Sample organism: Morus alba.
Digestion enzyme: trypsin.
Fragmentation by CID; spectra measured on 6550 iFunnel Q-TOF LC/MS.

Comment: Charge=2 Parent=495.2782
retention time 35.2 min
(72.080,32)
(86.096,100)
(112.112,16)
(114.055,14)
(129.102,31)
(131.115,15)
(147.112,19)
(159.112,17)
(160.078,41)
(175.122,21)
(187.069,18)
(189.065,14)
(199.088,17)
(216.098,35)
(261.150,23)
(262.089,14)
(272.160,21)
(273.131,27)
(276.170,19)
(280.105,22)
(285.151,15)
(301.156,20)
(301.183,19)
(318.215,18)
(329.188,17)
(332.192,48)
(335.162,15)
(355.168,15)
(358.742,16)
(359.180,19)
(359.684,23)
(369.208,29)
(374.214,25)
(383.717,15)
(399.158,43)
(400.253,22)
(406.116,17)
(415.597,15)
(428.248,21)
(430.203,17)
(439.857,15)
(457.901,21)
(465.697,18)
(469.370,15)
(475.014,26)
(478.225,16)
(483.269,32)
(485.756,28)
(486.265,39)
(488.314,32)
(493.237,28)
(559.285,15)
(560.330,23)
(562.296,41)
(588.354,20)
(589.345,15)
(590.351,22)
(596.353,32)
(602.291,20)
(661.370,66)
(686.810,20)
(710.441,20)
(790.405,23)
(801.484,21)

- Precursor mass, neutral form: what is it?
  Applying (m/z − 1.00728) × 2 yields 988.542 Da.

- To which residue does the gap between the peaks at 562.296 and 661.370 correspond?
  The residue matching the gap of 99.074 is valine (V), residue mass 99.068.

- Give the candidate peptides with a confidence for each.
  1. GSAIVVMANK - fairly high

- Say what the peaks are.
  immonium V (72.080) | immonium L/I (86.096) | y1-H2O (129.102) | y1 (147.112) | b3 (216.098) | internal SAI (272.160) | b4 (329.188) | y3 (332.192) | a5 (400.253) | b5 (428.248) | parent-H2O++ (486.265) | y5 (562.296) | y6 (661.370)

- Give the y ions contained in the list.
  y1, y3, y5 and y6.